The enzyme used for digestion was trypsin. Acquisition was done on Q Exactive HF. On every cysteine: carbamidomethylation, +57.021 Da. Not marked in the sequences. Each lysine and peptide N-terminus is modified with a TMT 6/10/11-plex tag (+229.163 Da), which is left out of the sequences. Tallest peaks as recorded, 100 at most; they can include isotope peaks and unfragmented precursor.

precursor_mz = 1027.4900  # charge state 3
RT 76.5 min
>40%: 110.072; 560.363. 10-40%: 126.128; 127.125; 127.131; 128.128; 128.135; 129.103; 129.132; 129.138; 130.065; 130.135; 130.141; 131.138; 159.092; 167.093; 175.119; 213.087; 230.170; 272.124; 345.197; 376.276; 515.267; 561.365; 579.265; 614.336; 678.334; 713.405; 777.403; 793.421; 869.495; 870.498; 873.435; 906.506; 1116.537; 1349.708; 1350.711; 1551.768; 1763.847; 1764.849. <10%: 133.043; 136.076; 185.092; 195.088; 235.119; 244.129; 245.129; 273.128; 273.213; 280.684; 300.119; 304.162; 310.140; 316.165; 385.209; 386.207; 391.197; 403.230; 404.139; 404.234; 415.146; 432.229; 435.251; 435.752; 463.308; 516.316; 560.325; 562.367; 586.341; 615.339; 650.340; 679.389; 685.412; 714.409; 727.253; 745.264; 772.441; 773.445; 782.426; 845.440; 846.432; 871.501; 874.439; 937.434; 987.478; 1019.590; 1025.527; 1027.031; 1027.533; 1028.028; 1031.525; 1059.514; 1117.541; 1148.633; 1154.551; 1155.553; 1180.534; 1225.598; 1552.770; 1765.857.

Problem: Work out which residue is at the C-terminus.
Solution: R, that is, arginine.

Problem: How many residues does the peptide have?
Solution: A total of 25 residues.

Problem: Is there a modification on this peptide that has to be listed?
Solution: Yes, modified as follows: oxidation on M3.

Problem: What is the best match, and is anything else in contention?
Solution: DSM[+15.9949]VVCWGHPDSDGGSEIINYIVER (confidence 99%)

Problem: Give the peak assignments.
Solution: 175.119 (y1 +R), 304.162 (y2 +E), 403.230 (y3 +V), 516.316 (y4 +I), 793.421 (y6 +NY), 906.506 (y7 +I), 1019.590 (y8 +I), 1148.633 (y9 +E), 1349.708 (y12 +GGS), 1551.768 (y14 +SD), 1763.847 (y16 +PD), 345.197 (b1 +D), 432.229 (b2 +S), 579.265 (b3 +M[+15.9949]), 678.334 (b4 +V), 777.403 (b5 +V), 937.434 (b6 +C), 1180.534 (b8 +WG), 386.207 (y3-NH3), 515.267 (b3-CH4SO), 614.336 (b4-CH4SO), 713.405 (b5-CH4SO), 873.435 (b6-CH4SO), 1059.514 (b7-CH4SO), 1116.537 (b8-CH4SO), 650.340 (a4), 167.093 (internal GH-CO), 185.092 (internal PD-CO), 195.088 (internal GH), 213.087 (internal PD), 235.119 (internal HP), 300.119 (internal PDS), 391.197 (internal INY), 404.139 (internal CWG), 415.146 (internal PDSD), 110.072 (Imm-H), 133.043 (Imm-C(cam)), 136.076 (Imm-Y), 159.092 (Imm-W), 230.170 (whole tag), 126.128 (reporter), 127.125 (reporter), 127.131 (reporter), 128.128 (reporter), 128.135 (reporter), 129.132 (reporter), 129.138 (reporter), 130.135 (reporter), 130.141 (reporter), 131.138 (reporter), 615.339 (b4-CH4SO M+1), 714.409 (b5-CH4SO M+1), 874.439 (b6-CH4SO M+1), 1117.541 (b8-CH4SO M+1), 1350.711 (y12 M+1), 1552.770 (y14 M+1), 1764.849 (y16 M+1), 1765.857 (y16 M+2)